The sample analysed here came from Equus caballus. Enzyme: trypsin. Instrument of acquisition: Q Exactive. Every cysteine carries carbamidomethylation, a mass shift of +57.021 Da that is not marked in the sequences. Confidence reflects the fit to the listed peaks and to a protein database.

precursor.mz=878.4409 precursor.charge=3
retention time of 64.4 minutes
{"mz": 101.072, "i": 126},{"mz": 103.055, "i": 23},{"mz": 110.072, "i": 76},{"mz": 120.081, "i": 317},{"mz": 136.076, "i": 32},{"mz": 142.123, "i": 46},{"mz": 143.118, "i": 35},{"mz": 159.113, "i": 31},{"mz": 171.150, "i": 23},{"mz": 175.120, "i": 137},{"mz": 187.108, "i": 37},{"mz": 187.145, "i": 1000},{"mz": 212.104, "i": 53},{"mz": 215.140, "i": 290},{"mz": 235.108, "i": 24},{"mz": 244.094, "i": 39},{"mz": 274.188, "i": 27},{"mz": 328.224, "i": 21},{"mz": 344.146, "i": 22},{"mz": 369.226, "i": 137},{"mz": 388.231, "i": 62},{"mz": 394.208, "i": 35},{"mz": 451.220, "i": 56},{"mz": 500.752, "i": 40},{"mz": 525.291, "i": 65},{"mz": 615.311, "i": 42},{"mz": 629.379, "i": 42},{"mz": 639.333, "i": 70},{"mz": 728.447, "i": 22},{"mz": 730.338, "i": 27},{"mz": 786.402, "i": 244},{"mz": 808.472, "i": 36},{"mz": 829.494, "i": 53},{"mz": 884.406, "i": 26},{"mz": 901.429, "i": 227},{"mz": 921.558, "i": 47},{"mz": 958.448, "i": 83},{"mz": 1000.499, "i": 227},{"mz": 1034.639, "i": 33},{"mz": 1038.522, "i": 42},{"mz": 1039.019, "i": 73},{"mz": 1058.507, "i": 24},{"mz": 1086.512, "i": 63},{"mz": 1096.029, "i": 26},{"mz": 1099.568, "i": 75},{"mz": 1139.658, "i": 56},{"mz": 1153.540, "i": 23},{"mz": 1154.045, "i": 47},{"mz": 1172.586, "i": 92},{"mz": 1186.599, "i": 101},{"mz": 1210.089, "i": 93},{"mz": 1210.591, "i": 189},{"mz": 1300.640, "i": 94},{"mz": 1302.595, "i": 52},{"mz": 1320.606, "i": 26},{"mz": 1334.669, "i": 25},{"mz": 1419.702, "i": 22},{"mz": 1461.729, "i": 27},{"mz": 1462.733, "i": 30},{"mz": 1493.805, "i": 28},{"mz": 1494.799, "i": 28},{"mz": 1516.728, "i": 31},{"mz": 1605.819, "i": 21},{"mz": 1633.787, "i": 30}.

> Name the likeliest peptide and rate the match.
TILDDLRTEDQFSVVDFNHNVR (confident, 99%)

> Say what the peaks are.
a(2) at 187.145, F immonium at 120.081, b(2) at 215.140, y(6) at 786.402, y(8) at 1000.499, y(7) at 901.429, y(20)²⁺ M+1 at 1210.591, y(1) at 175.120, Q immonium at 101.072, y(10) at 1186.599, b(11) at 1300.640, y(20)²⁺ at 1210.089, b(10) at 1172.586, H immonium at 110.072, y(9) at 1099.568, y(17)²⁺ M+1 at 1039.019, y(5) at 639.333, y(4) at 525.291, y(3) at 388.231, y(7)²⁺ at 451.220, y(19)²⁺ M+1 at 1154.045, y(17)²⁺ at 1038.522, y(8)²⁺ at 500.752, internal DQ at 244.094, internal SV at 187.108, internal SV-CO at 159.113, b(13)-H2O at 1516.728, y(12) M+1 at 1462.733, y(12) at 1461.729, y(2) at 274.188, y(7)-NH3 at 884.406, y(18)²⁺ at 1096.029, internal FS at 235.108, y(19)²⁺ at 1153.540, internal LDD at 344.146, b(3) at 328.224

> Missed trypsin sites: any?
n = 1; after R7.